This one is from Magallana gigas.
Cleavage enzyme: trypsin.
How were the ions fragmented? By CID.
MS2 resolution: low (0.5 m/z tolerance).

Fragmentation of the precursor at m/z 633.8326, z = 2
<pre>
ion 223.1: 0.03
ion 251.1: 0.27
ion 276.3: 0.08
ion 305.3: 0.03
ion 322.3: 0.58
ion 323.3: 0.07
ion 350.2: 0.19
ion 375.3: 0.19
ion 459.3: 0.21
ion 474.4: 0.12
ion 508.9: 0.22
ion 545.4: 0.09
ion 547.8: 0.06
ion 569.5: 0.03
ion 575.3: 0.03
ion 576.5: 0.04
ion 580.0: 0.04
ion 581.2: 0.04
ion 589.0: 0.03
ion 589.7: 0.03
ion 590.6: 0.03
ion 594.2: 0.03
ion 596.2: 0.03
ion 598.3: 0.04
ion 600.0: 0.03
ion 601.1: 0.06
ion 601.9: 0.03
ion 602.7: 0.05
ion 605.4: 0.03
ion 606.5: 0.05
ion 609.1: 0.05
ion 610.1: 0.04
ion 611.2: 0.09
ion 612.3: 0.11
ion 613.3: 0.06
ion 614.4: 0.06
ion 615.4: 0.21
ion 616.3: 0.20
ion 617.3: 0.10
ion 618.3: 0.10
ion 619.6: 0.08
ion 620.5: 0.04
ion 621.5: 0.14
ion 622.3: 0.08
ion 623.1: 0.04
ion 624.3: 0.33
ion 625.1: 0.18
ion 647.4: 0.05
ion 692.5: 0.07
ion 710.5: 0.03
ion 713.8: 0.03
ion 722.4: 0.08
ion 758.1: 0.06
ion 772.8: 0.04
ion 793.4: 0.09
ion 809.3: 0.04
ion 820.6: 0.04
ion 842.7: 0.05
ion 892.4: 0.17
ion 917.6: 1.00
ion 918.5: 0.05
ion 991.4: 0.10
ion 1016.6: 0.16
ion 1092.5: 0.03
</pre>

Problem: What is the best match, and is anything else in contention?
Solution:
#1 SM(+31.99)VPQFAVVTR (0.90)

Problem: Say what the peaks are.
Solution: y_2 at 276.3; y_3 at 375.3; y_4 at 474.4; y_5 at 545.4; y_6 at 692.5; y_7 at 820.6; y_8 at 917.6; y_8²⁺ at 459.3; y_9 at 1016.6; y_9²⁺ at 508.9; b_2 at 251.1; b_3 at 350.2; b_5 at 575.3; b_6 at 722.4; b_7 at 793.4; b_8 at 892.4; b_9 at 991.4; b_10 at 1092.5; a_2 at 223.1; a_3 at 322.3; y_8+i at 918.5

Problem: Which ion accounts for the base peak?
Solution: m/z 917.6 is assigned as y_8, that is, the last 8 residues (PQFAVVTR), charge 1+.